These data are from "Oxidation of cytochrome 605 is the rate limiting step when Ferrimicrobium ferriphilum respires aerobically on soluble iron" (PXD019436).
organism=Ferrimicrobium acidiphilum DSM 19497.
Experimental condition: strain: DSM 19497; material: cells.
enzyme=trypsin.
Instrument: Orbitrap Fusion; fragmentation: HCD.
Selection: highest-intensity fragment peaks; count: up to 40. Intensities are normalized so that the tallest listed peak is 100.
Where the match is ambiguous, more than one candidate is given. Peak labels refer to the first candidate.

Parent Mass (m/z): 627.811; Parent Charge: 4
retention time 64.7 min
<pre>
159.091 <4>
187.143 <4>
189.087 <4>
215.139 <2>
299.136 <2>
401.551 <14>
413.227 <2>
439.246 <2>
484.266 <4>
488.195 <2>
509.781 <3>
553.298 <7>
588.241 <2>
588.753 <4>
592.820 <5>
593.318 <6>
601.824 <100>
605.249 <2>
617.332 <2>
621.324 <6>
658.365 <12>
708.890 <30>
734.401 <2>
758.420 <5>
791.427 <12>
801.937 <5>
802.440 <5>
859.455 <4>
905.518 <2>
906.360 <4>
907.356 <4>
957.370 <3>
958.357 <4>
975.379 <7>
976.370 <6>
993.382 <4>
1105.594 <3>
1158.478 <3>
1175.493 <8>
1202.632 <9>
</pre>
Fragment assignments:
413.23 y3 +HTR
484.27 y4 +A
621.32 y5 +H
734.40 y6 +L
791.43 y7 +G
509.78 y9(2+) +NL
1105.59 y10 +S
553.30 y10(2+)
1202.63 y11 +P
601.82 y11(2+)
401.55 y11(3+)
658.37 y12(2+) +L
439.25 y12(3+)
708.89 y13(2+) +T
758.42 y14(2+) +V
801.94 y15(2+) +S
859.46 y16(2+) +D
189.09 b2 +ST
605.25 b7
906.36 b9 +WD
993.38 b10 +S
592.82 y11-18(2+)
593.32 y11-17(2+)
975.38 b10-18
976.37 b10-17
1175.49 b12-18
187.14 internal TL-28
215.14 internal TL
299.14 internal PSN
159.09 immonium W
802.44 y15(2+) isotope
907.36 b9 isotope
Rank 1: STNGGTSWDSVTLPSNLGLHAHTR
Probability correct: 99%
Modifications: none
Formula: C106H166N34O37
Calculated mass: 2507.2153 Da
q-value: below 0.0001
Protein match: Ycf48-like protein (hcf1361, A0A0D8FWB3)
Measured neutral mass: 2507.215 Da